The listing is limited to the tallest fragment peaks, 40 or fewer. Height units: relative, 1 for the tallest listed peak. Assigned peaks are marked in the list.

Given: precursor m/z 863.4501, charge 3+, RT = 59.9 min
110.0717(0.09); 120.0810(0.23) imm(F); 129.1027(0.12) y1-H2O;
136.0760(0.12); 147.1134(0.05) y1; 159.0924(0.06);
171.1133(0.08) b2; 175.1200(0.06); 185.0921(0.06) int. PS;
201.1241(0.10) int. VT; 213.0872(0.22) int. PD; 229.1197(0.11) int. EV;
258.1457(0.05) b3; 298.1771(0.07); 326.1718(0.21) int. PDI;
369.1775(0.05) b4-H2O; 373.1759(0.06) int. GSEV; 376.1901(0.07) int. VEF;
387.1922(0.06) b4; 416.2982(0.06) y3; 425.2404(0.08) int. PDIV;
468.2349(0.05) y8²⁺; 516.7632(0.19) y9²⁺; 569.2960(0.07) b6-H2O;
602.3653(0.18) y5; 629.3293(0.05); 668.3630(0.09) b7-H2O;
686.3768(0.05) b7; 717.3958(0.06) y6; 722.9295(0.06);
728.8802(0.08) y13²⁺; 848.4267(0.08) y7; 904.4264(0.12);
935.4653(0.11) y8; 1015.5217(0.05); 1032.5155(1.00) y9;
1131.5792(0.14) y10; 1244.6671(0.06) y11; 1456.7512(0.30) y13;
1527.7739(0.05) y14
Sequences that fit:
  LGSEVTVVEFAPDIVPSMDGEIRK (confident)
Modifications: none; Calculated mass: 2587.3204 Da; Precursor mass error: +3.1 ppm; Share of listed intensity explained: 86%; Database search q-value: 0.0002; Neutral mass: 2587.328 Da; Residues the ladder does not order: L1-G2, V5-V7, V8-F10, P12-D13, G20-E21, I22-R23

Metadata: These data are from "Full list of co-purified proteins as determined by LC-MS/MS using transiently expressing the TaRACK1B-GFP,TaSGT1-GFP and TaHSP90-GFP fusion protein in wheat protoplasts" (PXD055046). Species of origin: Triticum aestivum. Conditions of this sample: material: protoplasts; genotype: transient expression of TaSGT1-GFP; treatment: bait TaSGT1-GFP; time: 16 h after transfection; extract: immunoprecipitation eluate. The digest was prepared with trypsin. The data were collected using HCD fragmentation.